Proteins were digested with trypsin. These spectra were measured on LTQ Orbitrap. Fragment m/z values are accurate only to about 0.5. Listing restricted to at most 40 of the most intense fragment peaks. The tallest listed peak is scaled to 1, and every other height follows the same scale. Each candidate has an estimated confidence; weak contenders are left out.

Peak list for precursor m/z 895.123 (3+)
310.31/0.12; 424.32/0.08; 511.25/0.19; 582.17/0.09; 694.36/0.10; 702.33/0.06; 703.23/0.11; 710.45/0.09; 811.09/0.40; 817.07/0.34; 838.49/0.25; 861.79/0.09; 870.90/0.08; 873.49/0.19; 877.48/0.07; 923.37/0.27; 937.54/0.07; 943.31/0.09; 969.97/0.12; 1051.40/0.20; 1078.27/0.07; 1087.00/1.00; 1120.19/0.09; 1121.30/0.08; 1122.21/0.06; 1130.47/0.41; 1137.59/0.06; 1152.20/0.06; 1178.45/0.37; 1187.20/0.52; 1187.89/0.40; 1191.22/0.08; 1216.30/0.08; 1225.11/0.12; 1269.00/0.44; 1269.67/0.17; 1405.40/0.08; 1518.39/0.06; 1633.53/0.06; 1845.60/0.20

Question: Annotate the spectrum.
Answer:
* 310.31 = y2
* 424.32 = y3
* 511.25 = y4
* 582.17 = y5
* 694.36 = b13-18^2
* 702.33 = b7
* 703.23 = b13^2
* 710.45 = y6
* 817.07 = b15^2
* 838.49 = y7
* 861.79 = y15-18^2
* 870.90 = y15^2
* 923.37 = b17^2
* 937.54 = y8
* 943.31 = b9
* 1051.40 = b19^2
* 1078.27 = b20-18^2
* 1087.00 = b20^2
* 1120.19 = y20^2
* 1130.47 = b21^2
* 1178.45 = b22-18^2
* 1187.20 = b22^2
* 1216.30 = y22-18^2
* 1225.11 = y22^2
* 1269.00 = b23^2

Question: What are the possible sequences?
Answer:
1) AYPLADAQLTM(ox)TILDLVQQASNYK | 0.99

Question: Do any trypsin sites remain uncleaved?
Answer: No site was missed.

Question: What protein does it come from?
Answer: Os03g0241200 protein (Os03g0241200, A0A8J8Y351), residues 10 to 33.

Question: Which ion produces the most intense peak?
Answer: m/z 1087.00, ion b20^2, the first 20 residues (AYPLADAQLTMTILDLVQQA), charge 2+.

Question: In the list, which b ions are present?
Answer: b7, b9, b13, b15, b17, b19, b20, b21, b22 and b23.